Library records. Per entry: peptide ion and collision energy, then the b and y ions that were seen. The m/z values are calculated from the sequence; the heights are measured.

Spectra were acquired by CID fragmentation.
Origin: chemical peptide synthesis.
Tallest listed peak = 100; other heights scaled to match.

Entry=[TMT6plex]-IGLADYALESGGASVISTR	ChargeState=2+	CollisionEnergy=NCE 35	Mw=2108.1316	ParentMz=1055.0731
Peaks
343.254[24] (b1)
363.199[5] (y3)
400.276[10] (b2)
424.235[3] (y9++)
476.283[14] (y4)
513.360[22] (b3)
575.351[8] (y5)
584.397[14] (b4)
588.815[8] (y12++)
624.333[12] (y13++)
699.424[97] (b5)
733.420[8] (y7)
763.378[5] (y15++)
790.442[20] (y8)
798.897[7] (y16++)
847.463[24] (y9)
862.487[20] (b6)
883.950[44] (y18++)
933.524[56] (b7)
934.495[66] (y10)
1063.538[12] (y11)
1175.651[37] (b9)
1176.622[41] (y12)
1247.659[25] (y13)
1262.683[7] (b10)
1319.704[3] (b11)
1376.726[3] (b12)
1410.722[100] (y14)
1447.763[7] (b13)
1525.749[29] (y15)
1534.795[3] (b14)
1596.786[44] (y16)
1633.864[5] (b15)
1709.870[8] (y17)
1746.948[8] (b16)
1766.892[46] (y18)
1935.027[5] (b18)

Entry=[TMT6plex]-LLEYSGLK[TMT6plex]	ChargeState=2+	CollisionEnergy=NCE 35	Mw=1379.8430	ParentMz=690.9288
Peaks
343.254[55] (b1)
376.276[37] (y1)
456.338[41] (b2)
489.360[13] (y2)
546.381[45] (y3)
585.381[96] (b3)
633.413[55] (y4)
748.444[34] (b4)
796.477[100] (y5)
835.476[26] (b5)
892.498[16] (b6)
925.519[57] (y6)
1005.582[21] (b7)
1038.603[71] (y7)

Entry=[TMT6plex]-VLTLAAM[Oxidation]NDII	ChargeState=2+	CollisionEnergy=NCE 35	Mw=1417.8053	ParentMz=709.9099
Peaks
329.239[14] (b1)
442.323[29] (b2)
543.370[29] (b3)
621.291[71] (y5)
656.454[64] (b4)
692.328[64] (y6)
727.492[100] (b5)
763.365[29] (y7)
798.529[79] (b6)
876.450[14] (y8)
945.564[36] (b7)
977.497[14] (y9)
1090.581[7] (y10)
1174.634[71] (b9)

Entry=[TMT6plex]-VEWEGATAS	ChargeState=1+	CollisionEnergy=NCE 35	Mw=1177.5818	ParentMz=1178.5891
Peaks
329.239[1] (b1)
458.281[31] (b2)
644.361[28] (b3)
721.315[1] (y7)
773.403[79] (b4)
830.425[40] (b5)
901.462[95] (b6)
1002.509[92] (b7)
1073.547[100] (b8)

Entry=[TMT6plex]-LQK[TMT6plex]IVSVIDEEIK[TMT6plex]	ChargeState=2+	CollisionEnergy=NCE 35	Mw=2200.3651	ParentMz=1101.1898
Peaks
343.254[2] (b1)
376.276[26] (y1)
471.313[5] (b2)
488.282[4] (y6++)
489.360[26] (y2)
564.381[3] (b6++)
613.915[4] (b7++)
618.402[14] (y3)
670.458[4] (b8++)
727.971[17] (b9++)
747.445[83] (y4)
792.492[10] (b10++)
828.571[29] (b3)
857.014[26] (b11++)
862.472[25] (y5)
866.037[7] (y11++)
913.556[19] (b12++)
930.066[21] (y12++)
941.655[27] (b4)
975.556[24] (y6)
1040.723[44] (b5)
1074.624[16] (y7)
1127.755[13] (b6)
1161.656[38] (y8)
1226.824[23] (b7)
1260.725[32] (y9)
1339.908[26] (b8)
1373.809[17] (y10)
1454.935[100] (b9)
1583.977[17] (b10)
1713.020[34] (b11)
1731.067[7] (y11)
1826.104[27] (b12)
1859.125[5] (y12)

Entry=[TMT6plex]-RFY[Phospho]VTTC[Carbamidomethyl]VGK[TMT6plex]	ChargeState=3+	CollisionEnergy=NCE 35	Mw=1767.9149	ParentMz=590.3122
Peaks
193.639[1] (b1++)
267.173[2] (b2++)
346.702[6] (y4++)
376.276[28] (y1)
386.271[2] (b1)
388.688[10] (b3++)
397.226[3] (y5++)
433.297[100] (y2)
438.223[11] (b4++)
447.749[6] (y6++)
488.746[19] (b5++)
497.284[1] (y7++)
532.366[45] (y3)
533.340[13] (b2)
539.270[10] (b6++)
618.798[3] (y8++)
619.286[35] (b7++)
668.820[40] (b8++)
692.396[27] (y4)
697.331[14] (b9++)
776.369[3] (b3)
793.444[12] (y5)
875.438[8] (b4)
894.492[5] (y6)
976.485[7] (b5)
1077.533[2] (b6)
1237.564[1] (b7)

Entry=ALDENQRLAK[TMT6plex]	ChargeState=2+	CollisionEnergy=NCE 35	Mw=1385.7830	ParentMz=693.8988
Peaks
376.276[10] (y1)
414.204[2] (b7++)
422.782[1] (y5++)
447.313[12] (y2)
470.746[3] (b8++)
479.803[23] (y6++)
544.325[100] (y7++)
560.397[13] (y3)
601.838[10] (y8++)
658.380[6] (y9++)
671.299[6] (b6)
827.401[4] (b7)
940.485[1] (b8)
958.600[2] (y6)
1011.522[5] (b9)

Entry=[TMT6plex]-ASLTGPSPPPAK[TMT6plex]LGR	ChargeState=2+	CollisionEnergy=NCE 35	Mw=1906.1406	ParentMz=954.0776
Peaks
301.207[9] (b1)
345.224[4] (y3)
388.239[23] (b2)
484.316[3] (y7++)
501.323[35] (b3)
532.843[9] (y8++)
576.359[3] (y9++)
602.371[49] (b4)
624.885[6] (y10++)
653.396[13] (y11++)
659.393[44] (b5)
702.482[8] (y4)
703.919[9] (y12++)
756.445[8] (b6)
760.462[8] (y13++)
773.519[3] (y5)
803.978[22] (y14++)
838.511[5] (b13++)
843.477[57] (b7)
867.022[15] (b14++)
870.572[11] (y6)
940.530[5] (b8)
967.625[14] (y7)
1037.583[1] (b9)
1064.678[100] (y8)
1151.710[10] (y9)
1205.673[4] (b11)
1248.763[73] (y10)
1305.784[86] (y11)
1406.832[61] (y12)
1519.916[13] (y13)
1562.931[10] (b12)
1606.948[19] (y14)
1676.015[4] (b13)
1733.036[10] (b14)

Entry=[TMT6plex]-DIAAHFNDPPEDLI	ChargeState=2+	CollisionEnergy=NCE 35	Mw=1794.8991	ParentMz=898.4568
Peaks
345.197[1] (b1)
458.281[2] (b2)
529.318[2] (b3)
557.280[3] (b8++)
586.308[2] (y5)
600.355[4] (b4)
605.806[2] (b9++)
654.333[1] (b10++)
669.820[100] (y12++)
683.361[34] (y6)
718.854[3] (b11++)
726.362[1] (y13++)
737.414[5] (b5)
776.367[13] (b12++)
798.388[6] (y7)
832.910[18] (b13++)
998.526[3] (b7)
1113.553[46] (b8)
1196.558[1] (y10)
1210.605[1] (b9)

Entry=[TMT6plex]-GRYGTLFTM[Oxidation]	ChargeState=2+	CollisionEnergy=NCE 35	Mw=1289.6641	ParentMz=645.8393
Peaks
267.101[9] (y2)
287.192[1] (b1)
382.716[4] (b5++)
414.169[6] (y3)
439.258[8] (b6++)
443.293[7] (b2)
512.792[23] (b7++)
527.253[4] (y4)
563.316[100] (b8++)
606.356[12] (b3)
628.301[25] (y5)
663.378[1] (b4)
685.323[2] (y6)
764.425[3] (b5)
848.386[3] (y7)
877.509[7] (b6)
1004.487[1] (y8)
1024.578[10] (b7)
1125.625[7] (b8)

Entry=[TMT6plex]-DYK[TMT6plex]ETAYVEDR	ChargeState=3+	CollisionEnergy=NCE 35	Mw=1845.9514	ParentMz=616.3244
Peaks
175.119[6] (y1)
290.146[35] (y2)
345.197[14] (b1)
419.188[4] (y3)
433.263[5] (b3++)
497.784[24] (b4++)
508.260[2] (b2)
518.257[3] (y4)
548.308[11] (b5++)
583.827[28] (b6++)
665.358[48] (b7++)
670.356[2] (y9++)
681.320[4] (y5)
714.892[43] (b8++)
751.888[24] (y10++)
752.357[24] (y6)
779.414[93] (b9++)
836.927[100] (b10++)
853.405[9] (y7)
982.448[2] (y8)
1166.646[1] (b6)
1329.709[2] (b7)